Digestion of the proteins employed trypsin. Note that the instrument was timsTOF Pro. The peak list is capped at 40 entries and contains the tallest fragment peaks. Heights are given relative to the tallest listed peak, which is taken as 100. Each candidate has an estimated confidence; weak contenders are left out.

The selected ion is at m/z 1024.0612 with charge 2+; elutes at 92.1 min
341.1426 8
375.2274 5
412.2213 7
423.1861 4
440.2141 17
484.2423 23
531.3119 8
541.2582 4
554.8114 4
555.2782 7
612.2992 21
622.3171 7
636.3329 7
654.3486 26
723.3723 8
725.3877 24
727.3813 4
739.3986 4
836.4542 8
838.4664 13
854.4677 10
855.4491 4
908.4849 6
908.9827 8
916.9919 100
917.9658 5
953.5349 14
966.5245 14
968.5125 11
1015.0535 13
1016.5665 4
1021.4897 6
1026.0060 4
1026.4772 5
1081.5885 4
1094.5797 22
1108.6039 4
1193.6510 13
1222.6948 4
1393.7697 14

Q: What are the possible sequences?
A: {"LTPDQVSLVQQLLQSYSK": 0.99}

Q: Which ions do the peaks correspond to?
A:
m/z 484.2423: y4
m/z 612.2992: y5 +Q
m/z 725.3877: y6 +L
m/z 838.4664: y7 +L
m/z 966.5245: y8 +Q
m/z 1094.5797: y9 +Q
m/z 1193.6510: y10 +V
m/z 1393.7697: y12 +SL
m/z 916.9919: y16++
m/z 555.2782: b5
m/z 654.3486: b6 +V
m/z 854.4677: b8 +SL
m/z 953.5349: b9 +V
m/z 1081.5885: b10 +Q
m/z 908.4849: y16-NH3++
m/z 636.3329: b6-H2O
m/z 723.3723: b7-H2O
m/z 836.4542: b8-H2O
m/z 1015.0535: prec-H2O++
m/z 440.2141: int PDQV
m/z 908.9827: y16-NH3++ M+1

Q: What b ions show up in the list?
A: b5, b6, b8, b9 and b10.

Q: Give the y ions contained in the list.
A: y4, y5, y6, y7, y8, y9, y10, y12 and y16.